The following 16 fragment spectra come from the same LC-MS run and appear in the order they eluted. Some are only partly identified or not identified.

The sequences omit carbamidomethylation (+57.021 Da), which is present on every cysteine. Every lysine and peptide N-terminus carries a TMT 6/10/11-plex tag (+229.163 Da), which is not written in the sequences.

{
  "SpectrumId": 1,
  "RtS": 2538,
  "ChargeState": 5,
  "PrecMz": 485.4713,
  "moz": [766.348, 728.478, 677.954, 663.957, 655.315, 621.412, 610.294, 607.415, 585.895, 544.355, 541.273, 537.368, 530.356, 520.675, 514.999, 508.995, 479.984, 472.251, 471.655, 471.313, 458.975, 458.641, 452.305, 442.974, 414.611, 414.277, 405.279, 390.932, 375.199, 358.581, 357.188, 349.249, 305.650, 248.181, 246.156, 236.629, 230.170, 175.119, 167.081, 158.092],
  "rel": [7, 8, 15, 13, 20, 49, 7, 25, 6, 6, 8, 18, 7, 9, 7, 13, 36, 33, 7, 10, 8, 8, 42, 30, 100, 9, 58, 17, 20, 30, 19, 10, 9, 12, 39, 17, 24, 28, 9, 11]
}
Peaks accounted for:
- y1, 175.119
- y2, 246.156
- y3, 375.199
- y4, 472.251
- y4^2+, 236.629
- b3^2+, 537.368
- b3^3+, 358.581
- b4^2+, 585.895
- b4^3+, 390.932
- b5^2+, 621.412
- b5^3+, 414.611
- b6^2+, 677.954
- b6^3+, 452.305
- b7^2+, 728.478
- b8^3+, 514.999
- y1-NH3, 158.092
- y3-H2O, 357.188
- y5-H3PO4, 541.273
- y6-H3PO4, 655.315
- tag ion, 230.170
Possible peptides:
1. KKEPAITSQNS[Phospho]PEAR [secure, 99%]
Calculated mass: 2422.3190 Da
Precursor neutral mass: 2422.320 Da
Residues the ladder does not order: K1-E3, Q9-S11

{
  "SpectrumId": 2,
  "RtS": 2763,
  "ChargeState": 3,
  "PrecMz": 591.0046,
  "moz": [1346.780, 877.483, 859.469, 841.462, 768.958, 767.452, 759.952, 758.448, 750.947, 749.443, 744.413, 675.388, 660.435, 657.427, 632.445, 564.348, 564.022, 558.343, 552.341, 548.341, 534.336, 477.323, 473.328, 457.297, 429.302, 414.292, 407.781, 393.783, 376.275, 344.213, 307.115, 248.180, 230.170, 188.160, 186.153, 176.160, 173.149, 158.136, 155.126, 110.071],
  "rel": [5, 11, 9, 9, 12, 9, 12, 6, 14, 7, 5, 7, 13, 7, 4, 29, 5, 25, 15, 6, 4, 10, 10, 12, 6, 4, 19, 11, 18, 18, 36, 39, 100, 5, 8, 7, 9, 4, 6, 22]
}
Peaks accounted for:
- y1, 376.275
- y2, 477.323
- b1, 344.213
- b2, 457.297
- b3^2+, 407.781
- y4-H3PO4, 675.388
- y6-H3PO4, 859.469
- b6-H3PO4^2+, 534.336
- a2, 429.302
- prec-H3PO4^3+, 558.343
- tag ion, 230.170
Possible peptides:
1. NLKPSS[Phospho]ETK [favoured, 70%]
2. NLKPS[Phospho]SETK [outside chance, 25%]
Positional isomers that this scan does not fully resolve.
Precursor neutral mass: 1769.992 Da

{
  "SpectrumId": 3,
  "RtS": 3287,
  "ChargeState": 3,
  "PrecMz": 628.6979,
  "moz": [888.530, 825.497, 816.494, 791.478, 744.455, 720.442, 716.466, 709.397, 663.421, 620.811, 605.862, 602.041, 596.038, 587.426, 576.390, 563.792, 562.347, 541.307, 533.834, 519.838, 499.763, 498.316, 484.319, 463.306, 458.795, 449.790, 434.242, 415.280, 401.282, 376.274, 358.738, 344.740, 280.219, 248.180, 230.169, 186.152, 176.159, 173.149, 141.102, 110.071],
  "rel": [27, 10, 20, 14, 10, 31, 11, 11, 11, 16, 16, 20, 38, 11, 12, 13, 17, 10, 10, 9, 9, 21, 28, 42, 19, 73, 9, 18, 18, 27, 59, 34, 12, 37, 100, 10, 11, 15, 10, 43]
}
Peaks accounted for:
- y1, 376.274
- y2, 463.306
- y3, 576.390
- y4, 663.421
- y5, 720.442
- y6, 791.478
- y7, 888.530
- b1, 587.426
- b2, 716.466
- b2^2+, 358.738
- b3^2+, 415.280
- b4-H3PO4^2+, 449.790
- b5-H3PO4^2+, 498.316
- b6-H3PO4^2+, 533.834
- b7-H3PO4^2+, 562.347
- b8-H3PO4^2+, 605.862
- prec-H3PO4^3+, 596.038
- tag ion, 230.169
Possible peptides:
1. KELS[Phospho]PAGSISK [secure, 99%]
Calculated mass: 1883.0738 Da
Precursor neutral mass: 1883.072 Da
Residues the ladder does not order: none

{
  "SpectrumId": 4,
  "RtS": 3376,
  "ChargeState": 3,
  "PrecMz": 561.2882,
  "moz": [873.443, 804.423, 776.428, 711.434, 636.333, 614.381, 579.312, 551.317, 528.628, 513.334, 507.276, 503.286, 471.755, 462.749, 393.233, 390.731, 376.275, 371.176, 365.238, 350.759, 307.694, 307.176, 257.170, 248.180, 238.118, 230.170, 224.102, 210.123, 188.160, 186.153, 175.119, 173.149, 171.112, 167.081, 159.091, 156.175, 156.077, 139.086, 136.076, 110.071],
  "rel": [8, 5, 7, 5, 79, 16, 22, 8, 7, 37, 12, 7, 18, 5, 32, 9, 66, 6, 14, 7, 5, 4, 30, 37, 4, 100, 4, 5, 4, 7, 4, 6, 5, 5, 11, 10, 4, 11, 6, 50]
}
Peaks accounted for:
- y1, 376.275
- y2, 513.334
- y2^2+, 257.170
- y3, 614.381
- y3^2+, 307.694
- y4, 711.434
- b1, 393.233
- b2, 579.312
- b3, 636.333
- b5, 804.423
- y5-H3PO4^2+, 390.731
- y8-H3PO4^2+, 503.286
- b6-H3PO4, 873.443
- a1, 365.238
- a2, 551.317
- a5, 776.428
- prec-H3PO4^3+, 528.628
- immonium H, 110.071
- immonium Y, 136.076
- immonium W, 159.091
- tag ion, 230.170
Possible peptides:
1. YWGPAS[Phospho]PTHK [secure, 99%]
Calculated mass: 1680.8431 Da
Precursor neutral mass: 1680.843 Da
Residues the ladder does not order: P4-A5

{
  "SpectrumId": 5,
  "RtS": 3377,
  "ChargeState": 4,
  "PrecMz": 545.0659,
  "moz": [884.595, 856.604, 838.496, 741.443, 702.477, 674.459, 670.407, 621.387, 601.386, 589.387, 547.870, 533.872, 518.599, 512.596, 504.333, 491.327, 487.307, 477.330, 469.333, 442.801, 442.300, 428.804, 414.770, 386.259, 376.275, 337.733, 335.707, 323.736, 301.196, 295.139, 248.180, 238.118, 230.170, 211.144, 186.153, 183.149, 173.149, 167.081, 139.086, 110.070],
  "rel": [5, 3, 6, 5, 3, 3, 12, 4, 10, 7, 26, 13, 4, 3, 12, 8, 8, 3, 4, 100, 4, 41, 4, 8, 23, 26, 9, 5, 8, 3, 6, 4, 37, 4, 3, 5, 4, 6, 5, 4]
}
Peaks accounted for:
- y1, 376.275
- y2, 504.333
- y3, 601.386
- y3^2+, 301.196
- b2, 674.459
- b2^2+, 337.733
- b3^2+, 386.259
- b4, 884.595
- b4^2+, 442.801
- b5^2+, 491.327
- b6^2+, 547.870
- b7^2+, 621.387
- y2-NH3, 487.307
- y4-H3PO4, 670.407
- y4-H3PO4^2+, 335.707
- y5-H3PO4, 741.443
- y6-H3PO4, 838.496
- a4, 856.604
- internal PI-CO, 183.149
- internal PI, 211.144
- tag ion, 230.170
Possible peptides:
1. SKPIPIM[Oxidation]PAS[Phospho]PQK [secure, 99%]
Calculated mass: 2176.2299 Da
Precursor neutral mass: 2176.234 Da
Residues the ladder does not order: S1-K2, P8-S10

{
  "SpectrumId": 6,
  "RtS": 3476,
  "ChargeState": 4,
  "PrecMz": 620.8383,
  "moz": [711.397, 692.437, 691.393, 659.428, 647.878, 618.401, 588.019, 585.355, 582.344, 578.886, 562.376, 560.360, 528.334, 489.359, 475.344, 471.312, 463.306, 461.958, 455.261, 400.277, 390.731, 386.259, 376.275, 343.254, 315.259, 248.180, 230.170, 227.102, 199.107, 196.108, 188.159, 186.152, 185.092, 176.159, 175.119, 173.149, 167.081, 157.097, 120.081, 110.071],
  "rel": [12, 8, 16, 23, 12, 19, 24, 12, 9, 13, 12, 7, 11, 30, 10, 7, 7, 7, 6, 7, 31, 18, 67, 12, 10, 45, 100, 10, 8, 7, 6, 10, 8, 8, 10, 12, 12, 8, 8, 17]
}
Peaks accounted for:
- y1, 376.275
- y2, 489.359
- y3, 618.401
- b1, 343.254
- b2, 400.277
- b3, 471.312
- b4, 528.334
- b5, 585.355
- b7-H3PO4, 711.397
- b10-H3PO4^2+, 647.878
- b11-H3PO4^2+, 691.393
- a1, 315.259
- tag ion, 230.170
Possible peptides:
1. LGAGGGS[Phospho]PEKSPSAQELK [probable, 90%]
2. LGAGGGSPEKS[Phospho]PSAQELK [outside chance, 10%]
Positional isomers that this scan does not fully resolve.
Calculated mass: 2479.3292 Da
Precursor neutral mass: 2479.324 Da
Residues the ladder does not order: G6-Q15

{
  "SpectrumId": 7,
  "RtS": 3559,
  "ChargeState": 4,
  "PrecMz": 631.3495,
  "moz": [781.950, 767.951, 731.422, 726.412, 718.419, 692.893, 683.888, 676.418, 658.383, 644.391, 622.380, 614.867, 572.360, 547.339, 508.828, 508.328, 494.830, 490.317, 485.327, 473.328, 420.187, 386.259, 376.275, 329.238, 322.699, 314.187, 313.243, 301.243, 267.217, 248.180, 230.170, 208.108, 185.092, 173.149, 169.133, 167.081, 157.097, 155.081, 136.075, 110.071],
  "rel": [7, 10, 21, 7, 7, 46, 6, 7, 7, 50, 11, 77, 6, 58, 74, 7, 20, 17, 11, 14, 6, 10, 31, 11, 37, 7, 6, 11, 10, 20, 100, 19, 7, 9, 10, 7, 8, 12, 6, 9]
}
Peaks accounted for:
- y1, 376.275
- y2, 490.317
- y3, 547.339
- y4, 644.391
- y4^2+, 322.699
- y5, 731.422
- b1, 329.238
- b2, 386.259
- b3, 485.327
- b4, 572.360
- b6^2+, 508.828
- b8^2+, 614.867
- b9^2+, 658.383
- y4-NH3^2+, 314.187
- b10-H3PO4^2+, 692.893
- a1, 301.243
- internal PG, 155.081
- internal GV, 157.097
- internal SP-H2O, 167.081
- internal SP, 185.092
- tag ion, 230.170
Possible peptides:
1. VGVSSKPDSS[Phospho]PVLSPGNK [probable, 95%]
Calculated mass: 2521.3762 Da
Precursor neutral mass: 2521.369 Da
Residues the ladder does not order: S5-K6, P7-D8, S10-L13

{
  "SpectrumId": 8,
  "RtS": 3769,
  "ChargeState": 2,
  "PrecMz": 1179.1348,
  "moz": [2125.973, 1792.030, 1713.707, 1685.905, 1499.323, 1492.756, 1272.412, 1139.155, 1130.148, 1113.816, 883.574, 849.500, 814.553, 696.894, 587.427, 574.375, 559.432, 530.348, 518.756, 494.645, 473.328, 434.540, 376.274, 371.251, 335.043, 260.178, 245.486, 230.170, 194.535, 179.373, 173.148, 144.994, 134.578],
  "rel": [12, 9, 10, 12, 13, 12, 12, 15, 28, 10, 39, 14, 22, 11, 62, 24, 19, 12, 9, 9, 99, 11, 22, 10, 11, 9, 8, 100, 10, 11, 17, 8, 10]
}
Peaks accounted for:
- y1, 376.274
- y2, 473.328
- y3, 574.375
- y5, 849.500
- b1, 587.427
- b3, 814.553
- b4-H3PO4, 883.574
- a1, 559.432
- prec-H3PO4^2+, 1130.148
- tag ion, 230.170
Possible peptides:
1. KLNS[Phospho]PEETAFQTPK [probable, 85%]
2. KLNSPEET[Phospho]AFQTPK [outside chance, 10%]
Positional isomers that this scan does not fully resolve.
Calculated mass: 2356.2648 Da
Precursor neutral mass: 2356.255 Da
Residues the ladder does not order: L2-N3, S4-A9, F10-Q11

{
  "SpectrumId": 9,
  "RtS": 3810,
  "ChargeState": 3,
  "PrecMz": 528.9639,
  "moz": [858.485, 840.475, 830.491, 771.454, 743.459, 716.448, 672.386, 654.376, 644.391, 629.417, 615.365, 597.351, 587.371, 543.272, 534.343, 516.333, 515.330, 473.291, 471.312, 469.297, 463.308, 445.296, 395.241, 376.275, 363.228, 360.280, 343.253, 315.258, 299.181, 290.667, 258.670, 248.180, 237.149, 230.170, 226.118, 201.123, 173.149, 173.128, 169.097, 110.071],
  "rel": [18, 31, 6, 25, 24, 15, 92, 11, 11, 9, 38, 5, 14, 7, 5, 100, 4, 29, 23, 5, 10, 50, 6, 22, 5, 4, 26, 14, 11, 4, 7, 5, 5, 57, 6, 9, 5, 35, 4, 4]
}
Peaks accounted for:
- y1, 376.275
- y2, 543.272
- b1, 343.253
- b2, 471.312
- b4, 615.365
- b5, 672.386
- b6, 771.454
- b7, 858.485
- y2-H3PO4, 445.296
- y3-H3PO4, 516.333
- y3-H3PO4^2+, 258.670
- y4-H3PO4, 629.417
- y5-H3PO4, 716.448
- b4-H2O, 597.351
- b5-H2O, 654.376
- b7-H2O, 840.475
- a1, 315.258
- a4, 587.371
- a5, 644.391
- a6, 743.459
- a7, 830.491
- internal SL-CO, 173.128
- internal SL, 201.123
- tag ion, 230.170
Possible peptides:
1. LQGSGVSLAS[Phospho]K [secure, 99%]
Calculated mass: 1583.8690 Da
Precursor neutral mass: 1583.870 Da
Residues the ladder does not order: G3-S4, L8-A9

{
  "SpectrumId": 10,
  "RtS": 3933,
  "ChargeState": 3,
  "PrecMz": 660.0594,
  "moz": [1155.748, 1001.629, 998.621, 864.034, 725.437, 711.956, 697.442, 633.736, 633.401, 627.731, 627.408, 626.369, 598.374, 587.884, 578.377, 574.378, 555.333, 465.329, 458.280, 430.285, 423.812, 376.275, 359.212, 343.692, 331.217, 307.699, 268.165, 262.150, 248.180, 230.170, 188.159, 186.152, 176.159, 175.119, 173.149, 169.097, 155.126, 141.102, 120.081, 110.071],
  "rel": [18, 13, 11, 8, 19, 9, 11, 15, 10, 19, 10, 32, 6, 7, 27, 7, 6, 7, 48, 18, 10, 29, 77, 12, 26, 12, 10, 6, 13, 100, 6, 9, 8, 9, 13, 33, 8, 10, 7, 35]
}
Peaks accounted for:
- y1, 376.275
- y3^2+, 423.812
- b1, 359.212
- b2, 458.280
- b3, 555.333
- b4, 626.369
- b5, 725.437
- y4-H3PO4^2+, 465.329
- y6-H3PO4, 1155.748
- y6-H3PO4^2+, 578.377
- y9-H3PO4^2+, 711.956
- a1, 331.217
- a2, 430.285
- a4, 598.374
- a5, 697.442
- internal PA-CO, 141.102
- internal PA, 169.097
- internal VPA, 268.165
- tag ion, 230.170
Possible peptides:
1. EVPAVPET[Phospho]LKK [secure, 99%]
Calculated mass: 1977.1520 Da
Precursor neutral mass: 1977.156 Da
Residues the ladder does not order: P6-T8, L9-K10

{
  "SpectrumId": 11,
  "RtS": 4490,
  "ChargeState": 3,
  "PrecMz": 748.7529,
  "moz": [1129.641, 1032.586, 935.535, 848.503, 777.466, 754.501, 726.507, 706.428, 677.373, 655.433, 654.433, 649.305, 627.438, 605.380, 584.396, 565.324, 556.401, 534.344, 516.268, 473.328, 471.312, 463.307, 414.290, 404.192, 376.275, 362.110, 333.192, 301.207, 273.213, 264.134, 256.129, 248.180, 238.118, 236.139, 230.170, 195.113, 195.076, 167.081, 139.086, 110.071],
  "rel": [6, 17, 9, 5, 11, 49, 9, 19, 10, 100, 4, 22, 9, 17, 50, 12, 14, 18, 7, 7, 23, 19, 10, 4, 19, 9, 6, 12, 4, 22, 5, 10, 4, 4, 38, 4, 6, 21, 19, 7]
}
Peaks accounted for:
- y1, 376.275
- y2, 463.307
- y3, 534.344
- y4, 605.380
- y5, 706.428
- y6, 777.466
- y7, 848.503
- y8, 935.535
- y9, 1032.586
- y10, 1129.641
- y10^2+, 565.324
- b1, 301.207
- b2, 414.290
- b3, 471.312
- b4, 584.396
- b5, 655.433
- b6, 754.501
- a1, 273.213
- a4, 556.401
- a5, 627.438
- a6, 726.507
- internal PP, 195.113
- internal PSA-H2O, 238.118
- internal PSA, 256.129
- internal PPS[Phospho], 362.110
- tag ion, 230.170
Possible peptides:
1. ALGLAVPPS[Phospho]PPSAATAASK [secure, 99%]
Calculated mass: 2243.2332 Da
Precursor neutral mass: 2243.237 Da
Residues the ladder does not order: P7-S9

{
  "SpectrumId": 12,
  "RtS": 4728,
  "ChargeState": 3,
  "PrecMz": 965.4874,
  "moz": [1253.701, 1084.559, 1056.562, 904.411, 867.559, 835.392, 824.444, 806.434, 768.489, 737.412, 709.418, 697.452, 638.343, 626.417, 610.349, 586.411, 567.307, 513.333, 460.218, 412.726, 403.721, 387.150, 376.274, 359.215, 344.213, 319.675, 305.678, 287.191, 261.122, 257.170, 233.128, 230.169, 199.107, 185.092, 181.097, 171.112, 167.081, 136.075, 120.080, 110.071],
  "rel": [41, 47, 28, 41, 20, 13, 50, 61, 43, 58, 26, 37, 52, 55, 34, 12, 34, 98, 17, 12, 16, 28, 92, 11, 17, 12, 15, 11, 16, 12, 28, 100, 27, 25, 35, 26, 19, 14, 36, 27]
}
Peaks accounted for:
- y1, 376.274
- y2, 513.333
- y2^2+, 257.170
- y3, 626.417
- y4, 697.452
- y5, 768.489
- y6, 867.559
- y10, 1253.701
- b1, 287.191
- b2, 344.213
- b7, 835.392
- b5-H3PO4, 567.307
- b6-H3PO4, 638.343
- b7-H3PO4, 737.412
- b8-H3PO4, 824.444
- b8-H2O, 904.411
- b10-H3PO4, 1084.559
- internal SP-H2O, 167.081
- internal AV, 171.112
- internal PT-H2O, 181.097
- internal SP, 185.092
- internal PT, 199.107
- internal PY-CO, 233.128
- internal PY, 261.122
- internal PSSD, 387.150
- internal PTFN, 460.218
- immonium H, 110.071
- immonium F, 120.080
- immonium Y, 136.075
- tag ion, 230.169
Possible peptides:
1. GGPGS[Phospho]AVSPYPTFNPSSDVAALHK [secure, 99%]
Calculated mass: 2893.4417 Da
Precursor neutral mass: 2893.440 Da
Residues the ladder does not order: P3-V7, S8-N14, P15-D18

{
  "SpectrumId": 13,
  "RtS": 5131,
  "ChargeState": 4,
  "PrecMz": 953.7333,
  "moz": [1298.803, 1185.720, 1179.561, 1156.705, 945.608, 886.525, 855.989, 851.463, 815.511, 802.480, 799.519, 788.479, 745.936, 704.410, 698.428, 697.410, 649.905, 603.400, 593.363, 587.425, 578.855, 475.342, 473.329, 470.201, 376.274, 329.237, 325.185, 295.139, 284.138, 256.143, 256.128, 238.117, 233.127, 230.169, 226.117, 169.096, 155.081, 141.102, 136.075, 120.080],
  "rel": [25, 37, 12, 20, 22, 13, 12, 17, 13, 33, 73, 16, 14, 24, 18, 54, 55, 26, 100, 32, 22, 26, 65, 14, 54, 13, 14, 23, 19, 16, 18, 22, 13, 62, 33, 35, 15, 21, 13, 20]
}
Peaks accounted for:
- y1, 376.274
- y2, 473.329
- y5, 704.410
- y10, 1179.561
- b1, 587.425
- b7, 1185.720
- b7^2+, 593.363
- b8, 1298.803
- b8^2+, 649.905
- b9^2+, 698.428
- b11^2+, 855.989
- internal AP-CO, 141.102
- internal AP, 169.096
- internal PQ, 226.117
- internal PW-CO, 256.143
- internal PW, 284.138
- internal PWEG, 470.201
- immonium F, 120.080
- tag ion, 230.169
Possible peptides:
1. KPSLVSDLPWEGAAPQS[Phospho]PSFSGSEDSGSPK [favoured, 70%]
2. KPSLVSDLPWEGAAPQSPS[Phospho]FSGSEDSGSPK [outside chance, 15%]
Positional isomers that this scan does not fully resolve.
Precursor neutral mass: 3810.904 Da

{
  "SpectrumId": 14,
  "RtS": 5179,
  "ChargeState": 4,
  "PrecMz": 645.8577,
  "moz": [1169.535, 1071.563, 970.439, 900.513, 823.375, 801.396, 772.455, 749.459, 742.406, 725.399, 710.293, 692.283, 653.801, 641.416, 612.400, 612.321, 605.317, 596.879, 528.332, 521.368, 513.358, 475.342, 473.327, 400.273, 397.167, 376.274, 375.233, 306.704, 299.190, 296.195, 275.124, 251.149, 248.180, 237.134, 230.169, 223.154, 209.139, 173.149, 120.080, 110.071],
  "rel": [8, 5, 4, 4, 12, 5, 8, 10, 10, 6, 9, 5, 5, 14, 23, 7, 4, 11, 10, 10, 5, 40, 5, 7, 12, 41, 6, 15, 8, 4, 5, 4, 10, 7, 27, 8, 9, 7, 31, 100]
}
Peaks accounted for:
- y1, 376.274
- y2, 475.342
- y3, 612.400
- y3^2+, 306.704
- y4, 749.459
- y4^2+, 375.233
- b1, 397.167
- b4, 710.293
- b5, 823.375
- b6, 970.439
- b8, 1169.535
- b9^2+, 653.801
- b4-H3PO4, 612.321
- b4-H2O, 692.283
- b5-H3PO4, 725.399
- b8-H3PO4, 1071.563
- b12-H2O^2+, 801.396
- internal VH-CO, 209.139
- internal HI-CO, 223.154
- internal VH, 237.134
- internal HI, 251.149
- internal HH, 275.124
- immonium H, 110.071
- immonium F, 120.080
- tag ion, 230.169
Possible peptides:
1. S[Phospho]PSELFAQHIVTIVHHVK [secure, 99%]
Calculated mass: 2579.4031 Da
Precursor neutral mass: 2579.402 Da
Residues the ladder does not order: P2-E4, A7-Q8, I10-V14

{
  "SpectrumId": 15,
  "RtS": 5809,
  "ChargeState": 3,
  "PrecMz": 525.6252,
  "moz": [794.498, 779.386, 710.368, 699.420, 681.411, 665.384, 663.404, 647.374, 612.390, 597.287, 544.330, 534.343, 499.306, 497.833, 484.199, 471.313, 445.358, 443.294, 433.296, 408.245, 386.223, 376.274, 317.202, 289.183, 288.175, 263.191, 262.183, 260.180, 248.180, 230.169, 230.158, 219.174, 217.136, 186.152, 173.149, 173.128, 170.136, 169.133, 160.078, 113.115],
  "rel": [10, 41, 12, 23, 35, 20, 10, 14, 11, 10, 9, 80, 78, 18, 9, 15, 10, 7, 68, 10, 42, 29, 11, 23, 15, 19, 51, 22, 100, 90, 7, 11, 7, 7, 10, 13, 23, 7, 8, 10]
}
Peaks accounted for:
- y1, 376.274
- y2, 433.296
- y3, 534.343
- y4, 665.384
- b1, 317.202
- b2, 484.199
- b3, 597.287
- b4, 710.368
- y4-H2O, 647.374
- b2-H3PO4, 386.223
- b3-H3PO4, 499.306
- b4-H3PO4, 612.390
- b5-H3PO4, 699.420
- b5-H2O, 779.386
- tag ion, 230.169
Possible peptides:
1. SS[Phospho]LLSLMTGK [probable, 95%]
Calculated mass: 1573.8556 Da
Precursor neutral mass: 1573.854 Da
Residues the ladder does not order: S5-L6

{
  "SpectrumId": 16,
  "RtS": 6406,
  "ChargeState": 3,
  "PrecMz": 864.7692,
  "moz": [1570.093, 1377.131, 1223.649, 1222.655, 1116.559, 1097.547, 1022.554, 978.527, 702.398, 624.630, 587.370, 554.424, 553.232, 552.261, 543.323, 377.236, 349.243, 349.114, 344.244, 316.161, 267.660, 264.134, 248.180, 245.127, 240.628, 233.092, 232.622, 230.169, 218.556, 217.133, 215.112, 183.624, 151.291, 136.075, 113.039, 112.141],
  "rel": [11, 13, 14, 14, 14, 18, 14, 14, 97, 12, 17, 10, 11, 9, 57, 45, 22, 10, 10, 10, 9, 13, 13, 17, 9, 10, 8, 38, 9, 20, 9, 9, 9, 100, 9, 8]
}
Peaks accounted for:
- y5, 543.323
- b1, 377.236
- b3, 587.370
- b4, 702.398
- y2-NH3, 215.112
- y3-NH3, 316.161
- y10-H3PO4, 1022.554
- y10-NH3^2+, 552.261
- b7-H2O, 1097.547
- a1, 349.243
- internal PF-CO, 217.133
- internal PF, 245.127
- immonium Y, 136.075
- tag ion, 230.169
Possible peptides:
1. FPLDYYSIPFPTPTT[Phospho]PLTGR [uncertain, 50%]
2. FPLDYYSIPFPT[Phospho]PTTPLTGR [outside chance, 20%]
3. FPLDYYSIPFPTPT[Phospho]TPLTGR [outside chance, 10%]
Positional isomers that this scan does not fully resolve.
Precursor neutral mass: 2591.286 Da

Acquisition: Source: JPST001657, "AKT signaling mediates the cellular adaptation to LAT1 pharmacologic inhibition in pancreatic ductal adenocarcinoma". Source organism: Homo sapiens. Protease for the digest: trypsin. The mass spectrometer was Q Exactive.